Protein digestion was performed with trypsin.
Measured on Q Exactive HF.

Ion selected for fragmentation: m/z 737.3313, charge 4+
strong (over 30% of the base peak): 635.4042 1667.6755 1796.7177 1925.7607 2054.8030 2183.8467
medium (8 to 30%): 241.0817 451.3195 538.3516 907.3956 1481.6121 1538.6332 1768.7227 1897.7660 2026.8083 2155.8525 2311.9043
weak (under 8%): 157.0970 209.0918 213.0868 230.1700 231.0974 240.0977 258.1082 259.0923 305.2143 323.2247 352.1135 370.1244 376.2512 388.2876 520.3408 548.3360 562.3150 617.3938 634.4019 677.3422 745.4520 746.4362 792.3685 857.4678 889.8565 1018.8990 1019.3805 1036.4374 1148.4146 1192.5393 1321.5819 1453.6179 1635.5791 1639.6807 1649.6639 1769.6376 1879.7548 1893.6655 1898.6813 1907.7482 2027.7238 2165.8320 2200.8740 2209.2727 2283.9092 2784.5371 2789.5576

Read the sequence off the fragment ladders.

The precursor appears at m/z 737.3313 with charge 4+; its neutral mass is 2945.296 Da.

y-ion ladder, read starting at the C-terminus, from H2O plus a proton (19.018):
y1 451.3195: +432.3017 = K(+304.21)
y2 538.3516: +87.0321 = S
y3 635.4042: +97.0526 = P
What remains between the final y ion and the whole peptide (MH+)? 2310.90 = a gap of unknown composition

b-ion series, N-terminus onward, starting at 1.007 (a proton):
b1 376.2512: +375.2439 = A with the terminal +304.21
b ion 562.3150: +186.0638 = perhaps W, or A + D, or E + G (order unknown)
b ion 677.3422: +115.0272 = D
b ion 792.3685: +115.0263 = D
b ion 907.3956: +115.0271 = D
b ion 1036.4374: +129.0418 = E
b ion 1192.5393: +156.1019 = R
b ion 1321.5819: +129.0426 = E
b ion 1481.6121: +160.0302 = C(+57.02)
b ion 1538.6332: +57.0211 = G
b ion 1667.6755: +129.0423 = E
b ion 1796.7177: +129.0422 = E
b ion 1925.7607: +129.0430 = E
b ion 2054.8030: +129.0423 = E
b ion 2183.8467: +129.0437 = E
b ion 2311.9043: +128.0576 = Q
(MH+ - H2O) less the final b ion: 616.39 = a gap of unknown composition

Together the steps give [+304.2071]-A{186.0638}DDDEREC[+57.0215]GEEEEEQPSK[+304.2071], with each open stretch written as its mass.

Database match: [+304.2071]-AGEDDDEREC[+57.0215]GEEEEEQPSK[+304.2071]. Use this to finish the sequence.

186.0638 = GE (calculated 186.064)
Peptide mass: 2945.297 Da (calculated).

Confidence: very high, 99%
Assignments: 451.3195 [y1], 538.3516 [y2], 635.4042 [y3], 376.2512 [b1], 562.3150 [b3], 677.3422 [b4], 792.3685 [b5], 907.3956 [b6], 1036.4374 [b7], 1192.5393 [b8], 1321.5819 [b9], 1481.6121 [b10], 1538.6332 [b11], 1667.6755 [b12], 1796.7177 [b13], 1925.7607 [b14], 2054.8030 [b15], 2183.8467 [b16], 2311.9043 [b17], 520.3408 [y2-H2O], 617.3938 [y3-H2O], 745.4520 [y4-H2O], 746.4362 [y4-NH3], 1649.6639 [b12-H2O], 889.8565 [b13-H2O²⁺], 1907.7482 [b14-H2O], 1018.8990 [b15-H2O²⁺], 2165.8320 [b16-H2O], 1453.6179 [a10], 1639.6807 [a12], 1768.7227 [a13], 1897.7660 [a14], 2026.8083 [a15], 2155.8525 [a16], 2283.9092 [a17], 231.0974 [internal-EE-CO], 240.0977 [internal-EQ-H2O], 241.0817 [internal-EE-H2O], 258.1082 [internal-EQ], 259.0923 [internal-EE], 305.2143 [whole tag]